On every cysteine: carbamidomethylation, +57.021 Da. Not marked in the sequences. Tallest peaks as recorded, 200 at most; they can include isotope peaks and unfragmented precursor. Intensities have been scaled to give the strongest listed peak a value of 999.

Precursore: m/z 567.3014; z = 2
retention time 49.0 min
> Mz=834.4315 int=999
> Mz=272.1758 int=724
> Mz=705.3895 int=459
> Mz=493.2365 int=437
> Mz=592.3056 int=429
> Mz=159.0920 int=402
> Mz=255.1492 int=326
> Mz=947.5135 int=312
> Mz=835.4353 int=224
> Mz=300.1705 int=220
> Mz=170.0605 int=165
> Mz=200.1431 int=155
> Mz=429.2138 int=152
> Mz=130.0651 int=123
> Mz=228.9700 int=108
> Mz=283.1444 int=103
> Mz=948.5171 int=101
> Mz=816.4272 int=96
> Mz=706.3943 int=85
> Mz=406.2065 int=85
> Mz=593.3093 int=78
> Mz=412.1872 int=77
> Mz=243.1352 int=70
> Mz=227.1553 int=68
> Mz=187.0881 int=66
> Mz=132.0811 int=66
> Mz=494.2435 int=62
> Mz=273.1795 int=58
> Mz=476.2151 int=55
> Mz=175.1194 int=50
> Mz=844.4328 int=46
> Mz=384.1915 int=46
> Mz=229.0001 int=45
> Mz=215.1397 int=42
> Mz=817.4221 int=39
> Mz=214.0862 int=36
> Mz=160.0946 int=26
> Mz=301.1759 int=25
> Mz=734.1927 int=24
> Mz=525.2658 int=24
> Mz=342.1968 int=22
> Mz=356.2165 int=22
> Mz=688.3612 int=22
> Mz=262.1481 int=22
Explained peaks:
175.1194	y1
262.1481	y2
406.2065	y4
493.2365	y5
592.3056	y6
705.3895	y7
834.4315	y8
947.5135	y9
300.1705	b2
429.2138	b3
476.2151	y5-NH3
688.3612	y7-NH3
816.4272	y8-H2O
272.1758	a2
215.1397	internal LE-CO
243.1352	internal LE
356.2165	internal LEL
159.0920	imm. W
160.0946	imm. W M+1
273.1795	a2 M+1
301.1759	b2 M+1
494.2435	y5 M+1
593.3093	y6 M+1
706.3943	y7 M+1
835.4353	y8 M+1
948.5171	y9 M+1
Plausible peptides:
* WLELVSGSSR: high
* WLEIVSGSSR: very low
I/L variants: identical fragment masses.
Modifications: none; Molecular formula: C50H80N14O16; Explained intensity: 77%; Precursor neutral mass: 1132.588 Da

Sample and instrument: Sample details: organism: Metallosphaera javensis; material: whole cells; treatment: none (host monoculture). Enzyme: trypsin. Which instrument and fragmentation? Orbitrap Exploris 480 and HCD.